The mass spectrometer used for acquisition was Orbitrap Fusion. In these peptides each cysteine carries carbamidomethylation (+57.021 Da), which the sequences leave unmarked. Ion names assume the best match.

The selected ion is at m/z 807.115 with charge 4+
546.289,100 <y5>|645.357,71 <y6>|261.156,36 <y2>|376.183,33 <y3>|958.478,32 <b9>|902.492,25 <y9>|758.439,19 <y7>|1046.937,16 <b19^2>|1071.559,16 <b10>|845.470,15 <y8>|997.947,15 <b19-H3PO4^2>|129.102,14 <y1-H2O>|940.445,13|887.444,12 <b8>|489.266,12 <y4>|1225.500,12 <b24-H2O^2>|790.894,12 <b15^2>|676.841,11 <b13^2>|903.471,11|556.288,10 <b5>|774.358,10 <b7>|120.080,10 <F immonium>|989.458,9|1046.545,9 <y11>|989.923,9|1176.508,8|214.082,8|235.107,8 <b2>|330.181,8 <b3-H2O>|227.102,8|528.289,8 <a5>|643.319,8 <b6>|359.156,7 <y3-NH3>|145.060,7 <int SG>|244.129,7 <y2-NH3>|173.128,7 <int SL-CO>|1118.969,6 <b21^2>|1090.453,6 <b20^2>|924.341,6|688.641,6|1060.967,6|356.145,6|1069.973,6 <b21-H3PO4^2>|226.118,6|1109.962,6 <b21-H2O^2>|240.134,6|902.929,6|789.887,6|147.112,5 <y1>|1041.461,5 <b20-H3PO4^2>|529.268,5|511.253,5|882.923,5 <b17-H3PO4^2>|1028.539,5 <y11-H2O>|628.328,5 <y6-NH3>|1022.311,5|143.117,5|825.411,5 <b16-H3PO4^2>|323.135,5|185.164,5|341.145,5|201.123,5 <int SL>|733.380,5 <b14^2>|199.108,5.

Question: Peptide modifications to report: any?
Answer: Yes; phosphorylation on S16.

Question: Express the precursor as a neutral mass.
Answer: By the relation M = (m/z − 1.00728) × 4, M is 3224.431 Da.

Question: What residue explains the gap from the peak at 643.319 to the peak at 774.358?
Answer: A residue mass of 131.040, that of methionine (M), matches the observed gap of 131.039.

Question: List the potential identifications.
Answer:
  FSLAHSMLAISGHLDS(ph)DDDSGSGSLVGIDNK	95%